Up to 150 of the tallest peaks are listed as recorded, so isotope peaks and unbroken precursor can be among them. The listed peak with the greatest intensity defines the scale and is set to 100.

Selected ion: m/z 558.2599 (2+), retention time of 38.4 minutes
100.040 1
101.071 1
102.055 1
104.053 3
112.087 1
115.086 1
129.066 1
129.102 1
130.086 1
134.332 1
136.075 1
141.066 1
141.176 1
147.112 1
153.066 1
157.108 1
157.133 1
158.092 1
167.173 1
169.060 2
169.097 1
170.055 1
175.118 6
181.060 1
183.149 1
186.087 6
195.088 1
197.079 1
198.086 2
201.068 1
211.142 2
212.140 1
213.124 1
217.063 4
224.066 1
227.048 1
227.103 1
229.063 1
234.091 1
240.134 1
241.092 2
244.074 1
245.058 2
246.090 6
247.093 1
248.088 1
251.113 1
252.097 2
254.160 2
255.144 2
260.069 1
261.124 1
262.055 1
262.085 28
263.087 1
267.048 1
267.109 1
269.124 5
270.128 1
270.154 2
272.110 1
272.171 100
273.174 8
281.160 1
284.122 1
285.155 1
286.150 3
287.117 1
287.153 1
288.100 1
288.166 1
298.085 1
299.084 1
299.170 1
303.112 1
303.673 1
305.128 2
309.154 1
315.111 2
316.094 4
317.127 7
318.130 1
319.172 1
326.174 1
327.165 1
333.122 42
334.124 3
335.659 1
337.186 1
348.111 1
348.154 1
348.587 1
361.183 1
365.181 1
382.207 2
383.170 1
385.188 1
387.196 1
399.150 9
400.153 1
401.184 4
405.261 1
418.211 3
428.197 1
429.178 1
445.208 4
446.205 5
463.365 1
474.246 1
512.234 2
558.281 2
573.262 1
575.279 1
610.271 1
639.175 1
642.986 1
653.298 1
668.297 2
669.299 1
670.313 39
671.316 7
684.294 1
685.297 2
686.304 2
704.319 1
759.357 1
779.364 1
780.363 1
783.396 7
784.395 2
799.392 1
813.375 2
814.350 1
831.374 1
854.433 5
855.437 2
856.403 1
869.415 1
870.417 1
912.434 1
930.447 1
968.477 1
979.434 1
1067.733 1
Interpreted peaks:
175.118,y_1 +R
272.171,y_2 +P
387.196,y_3 +D
573.262,y_5 +AD
670.313,y_6 +P
335.659,y_6 2+
783.396,y_7 +L
854.433,y_8 +A
968.477,y_9 +N
262.085,b_2 +M[Oxidation]N
333.122,b_3 +A
446.205,b_4 +L
157.108,y_1-H2O
158.092,y_1-NH3
254.160,y_2-H2O
255.144,y_2-NH3
198.086,b_2-CH4SO
244.074,b_2-H2O
245.058,b_2-NH3
269.124,b_3-CH4SO
315.111,b_3-H2O
316.094,b_3-NH3
382.207,b_4-CH4SO
428.197,b_4-H2O
429.178,b_4-NH3
234.091,a_2
305.128,a_3
418.211,a_4
169.097,internal PA
183.149,internal LP-CO
186.087,internal NA
211.142,internal LP
284.122,internal PAD
299.170,internal NAL
399.150,internal PADD
104.053,Imm-M
112.087,Imm-R-NH3
263.087,b_2 M+1
270.128,b_3-CH4SO M+1
273.174,y_2 M+1
334.124,b_3 M+1
400.153,internal PADD M+1
671.316,y_6 M+1
784.395,y_7 M+1
855.437,y_8 M+1
Proposed sequence: M[Oxidation]NALPADDPR (0.99)
Mods: oxidation on M1 | Molecular formula: C45H74N14O17S | Intensity explained: 76% | Backbone bonds with an ion: 8 of 9

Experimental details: Sample origin: Marchantia polymorpha. Proteolytic enzyme: trypsin. The peptide ions were fragmented by HCD; the mass spectrometer was Q Exactive Plus.